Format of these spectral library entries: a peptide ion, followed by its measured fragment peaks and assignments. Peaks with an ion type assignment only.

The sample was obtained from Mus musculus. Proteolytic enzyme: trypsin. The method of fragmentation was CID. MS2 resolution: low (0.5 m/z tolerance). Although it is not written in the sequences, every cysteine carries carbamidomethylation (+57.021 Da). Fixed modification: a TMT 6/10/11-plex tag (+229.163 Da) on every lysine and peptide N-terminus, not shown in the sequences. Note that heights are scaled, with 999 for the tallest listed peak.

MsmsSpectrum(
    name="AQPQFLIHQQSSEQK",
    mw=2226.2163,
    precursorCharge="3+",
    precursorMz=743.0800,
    mz=[376.29,429.33,504.39,582.80,600.97,633.32,646.81,711.08,720.31,721.37,754.50,807.35,808.42,862.33,900.21,914.41,915.45,935.42,936.53,1027.50,1028.44,1063.34,1064.53],
    intensity=[155,125,216,304,607,157,439,999,257,138,146,418,134,155,168,222,121,363,149,516,310,235,141],
    ann=["y1","b2","y2","b8++","y8++","y3","b9++","b10++","y4","y4 13C","b11++","y5","y5 13C","b13++","y13++","b6","b6 13C","y6","y6 13C","b7","b7 13C","y7","y7 13C"]
)
Confidence: 99%